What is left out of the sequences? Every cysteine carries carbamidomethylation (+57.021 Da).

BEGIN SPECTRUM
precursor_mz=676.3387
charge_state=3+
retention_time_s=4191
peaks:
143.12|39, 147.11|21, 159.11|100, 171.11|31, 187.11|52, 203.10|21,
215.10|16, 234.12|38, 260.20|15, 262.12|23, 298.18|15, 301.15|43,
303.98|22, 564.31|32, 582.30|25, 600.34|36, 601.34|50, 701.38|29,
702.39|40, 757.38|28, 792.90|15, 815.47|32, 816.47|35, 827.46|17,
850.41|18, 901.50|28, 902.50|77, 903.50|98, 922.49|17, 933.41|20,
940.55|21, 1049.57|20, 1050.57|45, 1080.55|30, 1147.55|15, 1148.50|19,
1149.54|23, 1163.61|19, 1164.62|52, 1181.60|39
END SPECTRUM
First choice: VDIDAPDVNVHGPDWHLK
How sure: 90%
Other candidates: n/a
Chemical formula: C91H135N25O28
Calculated monoisotopic mass: 2025.9908 Da
Mass error: +1.7 ppm
Intensity explained: 12%
Protein: AHNAK nucleoprotein (AHNAK, A0A3Q1NE82)
Species: Bos taurus
Fragment assignments: 147.11 = y(1), 260.20 = y(2), 757.38 = y(13)^2+, 792.90 = y(14)^2+, 850.41 = y(15)^2+, 215.10 = b(2), 187.11 = a(2)
Likely co-fragmented peptide: SVNFSLTPNEIK (2+, m/z 674.86): 301.15 = b(3), 600.34 = y(5), 701.38 = y(6), 901.50 = y(8)

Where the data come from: The sample analysed here came from Bos taurus. Recorded for this sample: material: hypothalamic arcuate nucleus. Proteolysis: trypsin. MS instrument: Q Exactive HF | fragmentation: HCD.